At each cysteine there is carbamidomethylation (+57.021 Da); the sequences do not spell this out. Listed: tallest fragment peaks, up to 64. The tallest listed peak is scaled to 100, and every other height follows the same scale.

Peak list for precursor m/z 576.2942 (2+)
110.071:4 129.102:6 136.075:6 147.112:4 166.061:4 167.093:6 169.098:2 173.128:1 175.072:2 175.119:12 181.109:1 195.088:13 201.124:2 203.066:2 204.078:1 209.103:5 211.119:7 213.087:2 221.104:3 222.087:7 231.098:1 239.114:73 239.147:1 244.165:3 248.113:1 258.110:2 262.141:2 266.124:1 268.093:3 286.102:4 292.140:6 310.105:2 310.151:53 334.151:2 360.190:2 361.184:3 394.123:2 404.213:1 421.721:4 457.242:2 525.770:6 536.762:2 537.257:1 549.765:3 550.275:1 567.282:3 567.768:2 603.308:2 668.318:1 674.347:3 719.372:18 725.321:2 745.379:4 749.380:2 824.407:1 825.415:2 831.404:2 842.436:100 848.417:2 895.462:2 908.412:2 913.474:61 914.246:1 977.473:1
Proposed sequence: THAPAALEADR
Reliability: 99%
Competing matches: none found
Mods: none
Elemental formula: C48H78N16O17
Matched intensity: 74%
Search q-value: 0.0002
From protein: Activator of 90 kDa heat shock protein ATPase homolog 1 (Ahsa1, Q8BK64)
Protein positions: 236-246
Protein's organism: Mus musculus
Peptide ends: one end was not made by the enzyme
Residues whose order the peaks leave open: L7-E8, A9-D10
Fragment ions: y1 = 175.12; y3 = 361.18; y5 = 603.31; y6 = 674.35; y7 = 745.38; y8 = 842.44; y8(2+) = 421.72; y9 = 913.47; y9(2+) = 457.24; y10(2+) = 525.77; b2 = 239.11; b3 = 310.15; b10 = 977.47; y8-NH3 = 825.42; y9-H2O = 895.46; b2-H2O = 221.10; b3-H2O = 292.14; a2 = 211.12; precursor-H2O(2+) = 567.28; int(AP) = 169.10; int(HA-CO) = 181.11; int(HA) = 209.10; immonium H = 110.07

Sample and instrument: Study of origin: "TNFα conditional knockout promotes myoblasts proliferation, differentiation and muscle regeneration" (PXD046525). The material is from Mus musculus. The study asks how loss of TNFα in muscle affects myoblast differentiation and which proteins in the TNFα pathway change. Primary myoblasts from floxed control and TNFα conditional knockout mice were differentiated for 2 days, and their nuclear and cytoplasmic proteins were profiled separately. The protein sample was treated with trypsin for digestion. The instrument in this experiment was Orbitrap Exploris 480; ions were fragmented by HCD.